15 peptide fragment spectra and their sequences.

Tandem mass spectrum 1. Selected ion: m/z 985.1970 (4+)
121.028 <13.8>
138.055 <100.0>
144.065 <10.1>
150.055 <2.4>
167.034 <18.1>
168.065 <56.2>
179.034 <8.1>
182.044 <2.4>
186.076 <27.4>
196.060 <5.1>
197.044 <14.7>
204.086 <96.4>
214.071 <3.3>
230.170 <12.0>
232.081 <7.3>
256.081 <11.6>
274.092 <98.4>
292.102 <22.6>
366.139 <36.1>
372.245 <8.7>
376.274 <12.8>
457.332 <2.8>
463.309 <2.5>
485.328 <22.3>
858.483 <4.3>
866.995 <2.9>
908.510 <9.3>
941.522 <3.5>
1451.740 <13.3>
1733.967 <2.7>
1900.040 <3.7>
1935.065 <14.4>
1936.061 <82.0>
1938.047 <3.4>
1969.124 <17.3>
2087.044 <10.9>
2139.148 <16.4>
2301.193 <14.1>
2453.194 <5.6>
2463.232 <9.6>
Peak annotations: 138.055 [ox HexNAc fragment]; 274.092 [ox NeuAc-H2O]; 204.086 [ox HexNAc]; 1936.061 [Y1]; 168.065 [ox HexNAc-2H2O]; 366.139 [ox HexHexNAc]; 186.076 [ox HexNAc-H2O]; 292.102 [ox NeuAc]; 485.328 [b3]; 2139.148 [Y2]; 2301.193 [Y3]; 376.274 [y1]; 230.170 [whole tag]; 144.065 [ox HexNAc fragment]; 2463.232 [Y4]; 372.245 [b2]; 866.995 [Y0++]; 457.332 [a3]; 463.309 [y2]
Peptide call: [TMT6plex]-AAIPSALDTN[Glycan:HexNAc4Hex5NeuAc2]SSK[TMT6plex] - 0.90

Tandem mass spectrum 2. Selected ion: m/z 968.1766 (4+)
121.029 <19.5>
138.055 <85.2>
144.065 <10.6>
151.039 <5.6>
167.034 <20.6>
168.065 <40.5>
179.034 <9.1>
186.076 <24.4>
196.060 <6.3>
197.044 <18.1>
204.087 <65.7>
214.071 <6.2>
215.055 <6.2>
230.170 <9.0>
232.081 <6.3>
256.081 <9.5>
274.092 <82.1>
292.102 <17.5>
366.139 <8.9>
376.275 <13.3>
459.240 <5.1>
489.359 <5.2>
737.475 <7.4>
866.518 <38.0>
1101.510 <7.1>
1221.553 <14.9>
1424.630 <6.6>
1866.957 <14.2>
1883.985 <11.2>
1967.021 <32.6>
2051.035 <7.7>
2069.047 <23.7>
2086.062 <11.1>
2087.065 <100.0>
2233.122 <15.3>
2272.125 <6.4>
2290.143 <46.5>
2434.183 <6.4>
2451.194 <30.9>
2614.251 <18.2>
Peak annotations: 2087.065 [Y1]; 138.055 [ox HexNAc fragment]; 274.092 [ox NeuAc-H2O]; 204.087 [ox HexNAc]; 2290.143 [Y2]; 168.065 [ox HexNAc-2H2O]; 866.518 [y5]; 186.076 [ox HexNAc-H2O]; 2614.251 [Y4]; 292.102 [ox NeuAc]; 2233.122 [Y1+Fuc]; 376.275 [y1]; 1883.985 [Y0]; 144.065 [ox HexNAc fragment]; 230.170 [whole tag]; 366.139 [ox HexHexNAc]; 737.475 [y4]; 489.359 [y2]; 459.240 [b2]
Peptide call: [TMT6plex]-NDRN[Glycan:HexNAc3Hex4Fuc1NeuAc2]SSDETFLK[TMT6plex] - 0.90

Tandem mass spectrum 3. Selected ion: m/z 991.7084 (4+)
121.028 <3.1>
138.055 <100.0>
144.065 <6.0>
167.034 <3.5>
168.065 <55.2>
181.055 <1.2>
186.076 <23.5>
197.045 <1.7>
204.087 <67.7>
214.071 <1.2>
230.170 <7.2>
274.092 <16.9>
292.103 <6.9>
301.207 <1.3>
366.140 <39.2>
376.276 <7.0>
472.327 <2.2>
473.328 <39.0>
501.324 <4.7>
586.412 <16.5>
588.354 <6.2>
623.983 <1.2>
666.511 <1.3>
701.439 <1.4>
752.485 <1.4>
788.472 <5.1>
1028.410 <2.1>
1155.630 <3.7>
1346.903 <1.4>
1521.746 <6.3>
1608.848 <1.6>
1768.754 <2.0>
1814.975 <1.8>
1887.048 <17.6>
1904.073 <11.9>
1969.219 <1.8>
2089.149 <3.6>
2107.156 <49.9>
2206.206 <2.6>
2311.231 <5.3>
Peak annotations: 138.055 [ox HexNAc fragment]; 204.087 [ox HexNAc]; 168.065 [ox HexNAc-2H2O]; 2107.156 [Y1]; 366.140 [ox HexHexNAc]; 473.328 [y2]; 186.076 [ox HexNAc-H2O]; 274.092 [ox NeuAc-H2O]; 586.412 [y3]; 1904.073 [Y0]; 230.170 [whole tag]; 376.276 [y1]; 292.103 [ox NeuAc]; 588.354 [b4]; 144.065 [ox HexNAc fragment]; 788.472 [y5]; 501.324 [b3]; 1155.630 [Y2++]; 701.439 [b5]; 301.207 [b1]
Peptide call: [TMT6plex]-ATVSINDSVSDLPK[TMT6plex], glycosylated (about 2060 Da of glycan, composition uncertain) - 0.90

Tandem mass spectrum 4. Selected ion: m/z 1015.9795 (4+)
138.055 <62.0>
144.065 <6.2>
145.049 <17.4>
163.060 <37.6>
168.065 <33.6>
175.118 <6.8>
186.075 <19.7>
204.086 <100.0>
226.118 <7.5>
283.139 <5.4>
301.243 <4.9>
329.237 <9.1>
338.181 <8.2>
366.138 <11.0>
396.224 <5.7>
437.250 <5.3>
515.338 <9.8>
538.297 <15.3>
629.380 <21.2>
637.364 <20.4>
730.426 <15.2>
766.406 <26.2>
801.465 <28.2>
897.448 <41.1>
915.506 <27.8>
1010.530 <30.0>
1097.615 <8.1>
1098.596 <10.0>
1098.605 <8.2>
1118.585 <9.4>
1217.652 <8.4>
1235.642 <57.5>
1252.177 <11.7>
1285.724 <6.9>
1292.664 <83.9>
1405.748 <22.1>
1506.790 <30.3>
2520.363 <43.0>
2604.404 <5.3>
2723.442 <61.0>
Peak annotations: 204.086 [ox HexNAc]; 1292.664 [y11]; 138.055 [ox HexNAc fragment]; 2723.442 [Y1]; 1235.642 [y10]; 2520.363 [Y0]; 897.448 [y7]; 168.065 [ox HexNAc-2H2O]; 1506.790 [y13]; 1010.530 [y8]; 801.465 [b6]; 915.506 [b7]; 766.406 [y6]; 1405.748 [y12]; 629.380 [b4]; 637.364 [y5]; 186.075 [ox HexNAc-H2O]; 538.297 [y4]; 730.426 [b5]; 366.138 [ox HexHexNAc]; 1098.596 [b9-NH3]; 515.338 [b3]; 329.237 [b1]; 338.181 [y2]; 1097.615 [b9-H2O]; 226.118 [int. PQ]; 1285.724 [b11]; 175.118 [y1]; 144.065 [ox HexNAc fragment]; 396.224 [int. LGPQ]; 283.139 [int. GPQ]; 437.250 [y3]; 301.243 [a1]
Peptide call: [TMT6plex]-VSVNTAN[Glycan:HexNAc2Hex7]VTLGPQLMEVTVYR - 0.90

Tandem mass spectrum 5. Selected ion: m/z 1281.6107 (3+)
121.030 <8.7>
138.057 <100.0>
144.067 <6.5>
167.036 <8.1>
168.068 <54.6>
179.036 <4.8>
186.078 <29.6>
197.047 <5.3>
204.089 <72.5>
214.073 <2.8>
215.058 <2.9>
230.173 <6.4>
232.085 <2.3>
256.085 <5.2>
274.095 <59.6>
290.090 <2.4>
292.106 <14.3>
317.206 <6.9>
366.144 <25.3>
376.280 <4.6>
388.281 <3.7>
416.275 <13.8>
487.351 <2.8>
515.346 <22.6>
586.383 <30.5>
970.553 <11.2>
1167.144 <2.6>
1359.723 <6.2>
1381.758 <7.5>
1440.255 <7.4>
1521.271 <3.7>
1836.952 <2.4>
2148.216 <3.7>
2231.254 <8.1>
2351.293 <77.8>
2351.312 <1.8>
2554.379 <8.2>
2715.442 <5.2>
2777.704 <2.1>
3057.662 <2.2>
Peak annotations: 138.057 [ox HexNAc fragment]; 2351.293 [Y1]; 204.089 [ox HexNAc]; 274.095 [ox NeuAc-H2O]; 168.068 [ox HexNAc-2H2O]; 586.383 [b4]; 186.078 [ox HexNAc-H2O]; 366.144 [ox HexHexNAc]; 515.346 [b3]; 292.106 [ox NeuAc]; 416.275 [b2]; 970.553 [b8]; 2554.379 [Y2]; 317.206 [b1]; 144.067 [ox HexNAc fragment]; 230.173 [whole tag]; 2148.216 [Y0]; 388.281 [a2]; 487.351 [a3]
Peptide call: [TMT6plex]-SVVAPATDGGLNLTSTFLR plus an N-glycan near 1695 Da; its composition is open - 0.90

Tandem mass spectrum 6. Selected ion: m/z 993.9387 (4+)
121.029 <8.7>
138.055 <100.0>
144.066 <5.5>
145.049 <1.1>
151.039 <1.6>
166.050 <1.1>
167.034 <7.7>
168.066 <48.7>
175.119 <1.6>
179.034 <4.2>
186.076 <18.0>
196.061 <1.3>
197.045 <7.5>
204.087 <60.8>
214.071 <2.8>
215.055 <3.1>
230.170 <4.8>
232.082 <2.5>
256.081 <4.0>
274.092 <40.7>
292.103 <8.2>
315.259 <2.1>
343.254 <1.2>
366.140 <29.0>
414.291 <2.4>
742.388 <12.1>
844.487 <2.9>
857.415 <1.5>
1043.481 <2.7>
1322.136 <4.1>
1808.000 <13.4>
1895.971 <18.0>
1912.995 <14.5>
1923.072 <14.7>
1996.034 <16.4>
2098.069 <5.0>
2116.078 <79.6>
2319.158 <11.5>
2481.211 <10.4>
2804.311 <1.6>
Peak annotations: 138.055 [ox HexNAc fragment]; 2116.078 [Y1]; 204.087 [ox HexNAc]; 168.066 [ox HexNAc-2H2O]; 274.092 [ox NeuAc-H2O]; 366.140 [ox HexHexNAc]; 186.076 [ox HexNAc-H2O]; 1912.995 [Y0]; 742.388 [y5]; 2319.158 [Y2]; 2481.211 [Y3]; 292.103 [ox NeuAc]; 144.066 [ox HexNAc fragment]; 230.170 [whole tag]; 1322.136 [Y4++]; 1043.481 [y8]; 414.291 [b2]; 315.259 [a1]; 175.119 [y1]; 857.415 [y6]; 343.254 [b1]
Peptide call: [TMT6plex]-LANLTQGEDQYYLR, glycosylated (about 2060 Da of glycan, composition uncertain) - 0.90

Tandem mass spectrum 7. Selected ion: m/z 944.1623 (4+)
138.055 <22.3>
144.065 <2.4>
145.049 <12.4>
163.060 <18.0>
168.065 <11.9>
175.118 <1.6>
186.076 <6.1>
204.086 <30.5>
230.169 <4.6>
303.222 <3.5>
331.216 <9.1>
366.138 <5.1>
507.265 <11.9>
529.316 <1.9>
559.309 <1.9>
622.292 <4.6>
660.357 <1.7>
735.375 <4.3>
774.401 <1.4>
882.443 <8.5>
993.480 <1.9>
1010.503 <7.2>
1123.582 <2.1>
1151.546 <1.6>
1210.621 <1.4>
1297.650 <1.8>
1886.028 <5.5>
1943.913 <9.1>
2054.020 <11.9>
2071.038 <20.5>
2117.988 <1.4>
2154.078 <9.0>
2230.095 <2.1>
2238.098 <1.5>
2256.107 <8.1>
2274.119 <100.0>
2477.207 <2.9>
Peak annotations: 2274.119 [Y1]; 204.086 [ox HexNAc]; 138.055 [ox HexNAc fragment]; 2071.038 [Y0]; 507.265 [y4]; 168.065 [ox HexNAc-2H2O]; 331.216 [b1]; 882.443 [y7]; 1010.503 [y8]; 186.076 [ox HexNAc-H2O]; 366.138 [ox HexHexNAc]; 622.292 [y5]; 230.169 [whole tag]; 735.375 [y6]; 303.222 [a1]; 2477.207 [Y2]; 144.065 [ox HexNAc fragment]; 1123.582 [y9]; 559.309 [b3]; 993.480 [y8-NH3]; 1297.650 [y11]; 660.357 [b4]; 175.118 [y1]; 1210.621 [y10]; 774.401 [b5]
Peptide call: [TMT6plex]-TPMTN[Glycan:HexNAc2Hex8]SSIQFLDNAFR - 0.90

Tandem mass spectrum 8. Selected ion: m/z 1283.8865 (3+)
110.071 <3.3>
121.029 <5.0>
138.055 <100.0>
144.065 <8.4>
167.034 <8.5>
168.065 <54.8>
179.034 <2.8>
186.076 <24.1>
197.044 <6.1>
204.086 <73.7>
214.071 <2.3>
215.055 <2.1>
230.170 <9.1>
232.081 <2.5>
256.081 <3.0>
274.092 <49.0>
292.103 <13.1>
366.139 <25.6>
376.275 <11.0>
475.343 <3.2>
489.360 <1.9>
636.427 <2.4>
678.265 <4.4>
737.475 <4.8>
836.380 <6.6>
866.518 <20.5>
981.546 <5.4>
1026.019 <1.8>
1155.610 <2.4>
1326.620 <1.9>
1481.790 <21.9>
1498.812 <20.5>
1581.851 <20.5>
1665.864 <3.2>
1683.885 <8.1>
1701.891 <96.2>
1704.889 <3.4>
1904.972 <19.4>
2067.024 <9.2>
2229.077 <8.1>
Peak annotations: 138.055 [ox HexNAc fragment]; 1701.891 [Y1]; 204.086 [ox HexNAc]; 168.065 [ox HexNAc-2H2O]; 366.139 [ox HexHexNAc]; 186.076 [ox HexNAc-H2O]; 866.518 [y5]; 1498.812 [Y0]; 1904.972 [Y2]; 376.275 [y1]; 2067.024 [Y3]; 230.170 [whole tag]; 144.065 [ox HexNAc fragment]; 2229.077 [Y4]; 981.546 [y6]; 737.475 [y4]; 1155.610 [y8]; 636.427 [y3]; 489.360 [y2]
Peptide call: [TMT6plex]-NSSDETFLK[TMT6plex], glycosylated (about 2351 Da of glycan, composition uncertain) - 0.90

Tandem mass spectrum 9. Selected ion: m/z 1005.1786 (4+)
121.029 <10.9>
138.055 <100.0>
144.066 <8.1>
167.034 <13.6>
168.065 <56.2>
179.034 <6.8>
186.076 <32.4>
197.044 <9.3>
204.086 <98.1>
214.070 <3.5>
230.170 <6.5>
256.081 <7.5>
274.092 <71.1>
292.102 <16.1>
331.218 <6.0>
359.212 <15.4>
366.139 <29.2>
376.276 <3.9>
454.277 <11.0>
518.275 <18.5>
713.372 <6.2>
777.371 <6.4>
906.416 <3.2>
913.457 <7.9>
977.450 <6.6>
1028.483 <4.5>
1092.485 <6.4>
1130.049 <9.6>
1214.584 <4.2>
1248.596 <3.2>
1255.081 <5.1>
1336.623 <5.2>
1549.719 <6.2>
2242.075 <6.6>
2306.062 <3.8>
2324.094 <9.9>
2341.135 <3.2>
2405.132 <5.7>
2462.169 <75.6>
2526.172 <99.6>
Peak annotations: 138.055 [ox HexNAc fragment]; 2526.172 [Y1]; 204.086 [ox HexNAc]; 274.092 [ox NeuAc-H2O]; 168.065 [ox HexNAc-2H2O]; 186.076 [ox HexNAc-H2O]; 366.139 [ox HexHexNAc]; 518.275 [y4]; 292.102 [ox NeuAc]; 359.212 [b1]; 454.277 [y4-CH4SO]; 144.066 [ox HexNAc fragment]; 913.457 [y8-CH4SO]; 977.450 [y8]; 230.170 [whole tag]; 777.371 [y6]; 1092.485 [y9]; 713.372 [y6-CH4SO]; 331.218 [a1]; 1336.623 [Y1+Fuc++]; 1028.483 [b8-NH3]; 1214.584 [b10-NH3]; 906.416 [y7]
Peptide call: [TMT6plex]-EPGSN[Glycan:HexNAc3Hex4Fuc1NeuAc1]VTMSVDAEC[Carbamidomethyl]VPM[Oxidation]VR - 0.90

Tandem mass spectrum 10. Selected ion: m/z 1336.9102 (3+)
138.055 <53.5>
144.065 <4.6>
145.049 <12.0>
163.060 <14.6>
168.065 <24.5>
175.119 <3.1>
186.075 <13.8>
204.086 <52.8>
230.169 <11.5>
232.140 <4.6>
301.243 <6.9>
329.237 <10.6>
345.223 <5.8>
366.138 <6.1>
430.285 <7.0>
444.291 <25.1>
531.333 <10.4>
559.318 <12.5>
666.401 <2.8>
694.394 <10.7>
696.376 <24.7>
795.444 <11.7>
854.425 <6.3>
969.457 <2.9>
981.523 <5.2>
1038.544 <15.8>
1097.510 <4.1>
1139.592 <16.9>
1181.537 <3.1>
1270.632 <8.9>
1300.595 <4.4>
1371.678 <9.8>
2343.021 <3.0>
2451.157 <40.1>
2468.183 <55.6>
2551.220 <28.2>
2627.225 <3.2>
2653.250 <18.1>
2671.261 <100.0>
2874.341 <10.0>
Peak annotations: 2671.261 [Y1]; 2468.183 [Y0]; 138.055 [ox HexNAc fragment]; 204.086 [ox HexNAc]; 444.291 [y4]; 696.376 [y6]; 168.065 [ox HexNAc-2H2O]; 1139.592 [y10]; 1038.544 [y9]; 186.075 [ox HexNAc-H2O]; 559.318 [y5]; 795.444 [y7]; 230.169 [whole tag]; 694.394 [b4]; 329.237 [b1]; 531.333 [b3]; 2874.341 [Y2]; 1371.678 [y12]; 1270.632 [y11]; 430.285 [b2]; 301.243 [a1]; 854.425 [b5]; 366.138 [ox HexHexNAc]; 345.223 [y3]; 981.523 [y8]; 232.140 [y2]; 144.065 [ox HexNAc fragment]; 1097.510 [b7]; 1181.537 [b8-NH3]; 175.119 [y1]; 666.401 [a4]
Peptide call: [TMT6plex]-VTTYC[Carbamidomethyl]N[Glycan:HexNAc2Hex7]ETMTGWVHDVLGR - 0.90

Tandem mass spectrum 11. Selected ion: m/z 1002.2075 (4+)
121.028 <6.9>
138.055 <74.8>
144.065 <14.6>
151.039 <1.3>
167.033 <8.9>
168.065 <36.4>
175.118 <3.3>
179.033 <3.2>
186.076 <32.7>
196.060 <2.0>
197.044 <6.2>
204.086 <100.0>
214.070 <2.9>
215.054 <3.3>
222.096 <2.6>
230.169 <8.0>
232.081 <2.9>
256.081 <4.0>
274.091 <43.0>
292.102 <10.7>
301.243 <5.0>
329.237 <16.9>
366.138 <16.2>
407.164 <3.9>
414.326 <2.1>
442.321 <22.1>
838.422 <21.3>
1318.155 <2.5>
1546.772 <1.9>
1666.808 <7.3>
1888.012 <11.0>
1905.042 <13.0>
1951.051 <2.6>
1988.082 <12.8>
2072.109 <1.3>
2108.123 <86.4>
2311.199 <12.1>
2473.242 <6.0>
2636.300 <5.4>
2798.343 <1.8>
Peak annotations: 204.086 [ox HexNAc]; 2108.123 [Y1]; 138.055 [ox HexNAc fragment]; 274.091 [ox NeuAc-H2O]; 168.065 [ox HexNAc-2H2O]; 186.076 [ox HexNAc-H2O]; 442.321 [b2]; 838.422 [y6]; 329.237 [b1]; 366.138 [ox HexHexNAc]; 144.065 [ox HexNAc fragment]; 1905.042 [Y0]; 2311.199 [Y2]; 292.102 [ox NeuAc]; 230.169 [whole tag]; 2473.242 [Y3]; 301.243 [a1]; 175.118 [y1]; 1318.155 [Y4++]; 414.326 [a2]
Peptide call: [TMT6plex]-VLPVNVTDYC[Carbamidomethyl]QLVR, glycosylated (about 2101 Da of glycan, composition uncertain) - 0.90

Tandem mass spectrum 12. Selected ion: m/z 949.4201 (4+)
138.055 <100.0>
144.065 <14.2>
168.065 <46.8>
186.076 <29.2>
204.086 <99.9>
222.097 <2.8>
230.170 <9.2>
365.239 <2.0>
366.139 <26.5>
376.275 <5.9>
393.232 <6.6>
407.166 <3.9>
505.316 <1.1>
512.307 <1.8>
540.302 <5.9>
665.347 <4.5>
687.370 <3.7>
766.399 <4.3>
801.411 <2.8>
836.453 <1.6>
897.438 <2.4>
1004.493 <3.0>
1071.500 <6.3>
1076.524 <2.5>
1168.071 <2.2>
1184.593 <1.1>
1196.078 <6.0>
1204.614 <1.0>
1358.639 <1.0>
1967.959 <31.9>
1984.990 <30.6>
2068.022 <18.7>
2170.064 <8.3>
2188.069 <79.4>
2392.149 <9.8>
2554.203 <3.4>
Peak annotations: 138.055 [ox HexNAc fragment]; 204.086 [ox HexNAc]; 2188.069 [Y1]; 168.065 [ox HexNAc-2H2O]; 1984.990 [Y0]; 186.076 [ox HexNAc-H2O]; 366.139 [ox HexHexNAc]; 144.065 [ox HexNAc fragment]; 230.170 [whole tag]; 393.232 [b1]; 1071.500 [y7]; 1196.078 [Y2++]; 376.275 [y1]; 540.302 [b2]; 665.347 [y3]; 766.399 [y4]; 687.370 [b3]; 801.411 [b4]; 897.438 [y5]; 365.239 [a1]; 512.307 [a2]; 505.316 [y2]; 1184.593 [y8]
Peptide call: [TMT6plex]-YFFNLSSMTC[Carbamidomethyl]EK[TMT6plex] with an N-glycan of about 1810 Da, composition not settled - 0.90

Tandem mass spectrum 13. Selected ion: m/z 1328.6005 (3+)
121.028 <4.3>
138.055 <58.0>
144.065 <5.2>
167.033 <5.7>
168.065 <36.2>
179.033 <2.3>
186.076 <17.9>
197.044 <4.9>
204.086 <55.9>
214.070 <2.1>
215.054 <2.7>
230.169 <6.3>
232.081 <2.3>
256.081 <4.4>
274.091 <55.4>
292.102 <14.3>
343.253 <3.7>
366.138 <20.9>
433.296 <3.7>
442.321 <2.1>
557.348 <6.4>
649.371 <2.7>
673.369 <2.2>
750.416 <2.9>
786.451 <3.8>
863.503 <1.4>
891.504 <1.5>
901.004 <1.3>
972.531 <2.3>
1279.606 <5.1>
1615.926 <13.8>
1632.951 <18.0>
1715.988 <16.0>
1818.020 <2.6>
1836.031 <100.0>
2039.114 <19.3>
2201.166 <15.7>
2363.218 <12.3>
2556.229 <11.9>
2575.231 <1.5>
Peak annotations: 1836.031 [Y1]; 138.055 [ox HexNAc fragment]; 204.086 [ox HexNAc]; 168.065 [ox HexNAc-2H2O]; 366.138 [ox HexHexNAc]; 2039.114 [Y2]; 1632.951 [Y0]; 186.076 [ox HexNAc-H2O]; 2201.166 [Y3]; 2363.218 [Y4]; 557.348 [b3]; 230.169 [whole tag]; 144.065 [ox HexNAc fragment]; 343.253 [b1]; 433.296 [y2]; 750.416 [y5]; 649.371 [y4]; 442.321 [b2]; 863.503 [y6]
Peptide call: [TMT6plex]-IVDVNLTSEGK[TMT6plex] carrying about 2351 Da of N-glycan of unsettled composition - 0.90

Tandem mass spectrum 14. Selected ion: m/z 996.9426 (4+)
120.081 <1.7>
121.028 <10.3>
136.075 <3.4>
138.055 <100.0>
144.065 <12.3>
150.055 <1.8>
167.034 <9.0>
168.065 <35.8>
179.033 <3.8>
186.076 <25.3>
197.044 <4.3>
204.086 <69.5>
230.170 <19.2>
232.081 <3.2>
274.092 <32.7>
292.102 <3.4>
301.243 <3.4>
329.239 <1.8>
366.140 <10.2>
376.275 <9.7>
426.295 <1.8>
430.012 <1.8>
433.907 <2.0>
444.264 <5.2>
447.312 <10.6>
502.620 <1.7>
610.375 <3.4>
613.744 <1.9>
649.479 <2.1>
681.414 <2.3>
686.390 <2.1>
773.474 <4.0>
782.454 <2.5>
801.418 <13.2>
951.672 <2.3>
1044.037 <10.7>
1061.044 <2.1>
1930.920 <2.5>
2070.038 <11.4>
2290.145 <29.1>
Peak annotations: 138.055 [ox HexNAc fragment]; 204.086 [ox HexNAc]; 168.065 [ox HexNAc-2H2O]; 274.092 [ox NeuAc-H2O]; 2290.145 [Y1]; 186.076 [ox HexNAc-H2O]; 230.170 [whole tag]; 801.418 [b5]; 144.065 [ox HexNAc fragment]; 1044.037 [Y0++]; 447.312 [y2]; 366.140 [ox HexHexNAc]; 376.275 [y1]; 444.264 [b2]; 610.375 [y3]; 301.243 [a1]; 292.102 [ox NeuAc]; 136.075 [Y immonium]; 782.454 [y5]; 681.414 [y4]; 686.390 [b4]; 329.239 [b1]; 120.081 [F immonium]
Peptide call: [TMT6plex]-VDLEDFENNTAYAK[TMT6plex], glycosylated (about 1898 Da of glycan, composition uncertain) - 0.90

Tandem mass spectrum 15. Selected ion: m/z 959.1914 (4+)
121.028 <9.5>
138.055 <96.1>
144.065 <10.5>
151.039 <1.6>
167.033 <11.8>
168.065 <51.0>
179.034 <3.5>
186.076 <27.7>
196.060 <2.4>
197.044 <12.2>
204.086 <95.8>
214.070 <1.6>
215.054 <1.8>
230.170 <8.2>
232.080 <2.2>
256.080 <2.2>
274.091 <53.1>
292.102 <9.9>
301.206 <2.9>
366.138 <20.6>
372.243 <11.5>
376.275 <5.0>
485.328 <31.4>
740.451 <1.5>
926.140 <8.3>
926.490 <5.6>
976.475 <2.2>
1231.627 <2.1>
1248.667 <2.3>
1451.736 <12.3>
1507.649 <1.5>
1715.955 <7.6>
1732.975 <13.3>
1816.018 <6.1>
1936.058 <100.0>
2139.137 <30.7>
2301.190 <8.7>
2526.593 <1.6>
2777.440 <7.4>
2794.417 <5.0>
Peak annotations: 1936.058 [Y1]; 138.055 [ox HexNAc fragment]; 204.086 [ox HexNAc]; 274.091 [ox NeuAc-H2O]; 168.065 [ox HexNAc-2H2O]; 485.328 [b3]; 2139.137 [Y2]; 186.076 [ox HexNAc-H2O]; 366.138 [ox HexHexNAc]; 1732.975 [Y0]; 372.243 [b2]; 144.065 [ox HexNAc fragment]; 292.102 [ox NeuAc]; 2301.190 [Y3]; 230.170 [whole tag]; 376.275 [y1]; 301.206 [b1]; 1248.667 [y10]; 1231.627 [y10-NH3]; 740.451 [b6]
Peptide call: [TMT6plex]-AAIPSALDTNSSK[TMT6plex] carrying about 2101 Da of N-glycan of unsettled composition - 0.90

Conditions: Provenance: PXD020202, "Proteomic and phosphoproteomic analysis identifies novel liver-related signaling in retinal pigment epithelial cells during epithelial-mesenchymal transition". Sample organism: Homo sapiens. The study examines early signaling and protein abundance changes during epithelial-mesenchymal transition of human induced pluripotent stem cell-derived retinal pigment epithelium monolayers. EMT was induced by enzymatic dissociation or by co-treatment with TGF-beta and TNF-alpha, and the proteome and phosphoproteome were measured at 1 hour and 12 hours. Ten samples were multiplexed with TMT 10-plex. Digest: trypsin. Acquisition was done on Q Exactive. These are deconvoluted peaks, so an ion of higher charge, the precursor included, can appear at its 1+ m/z.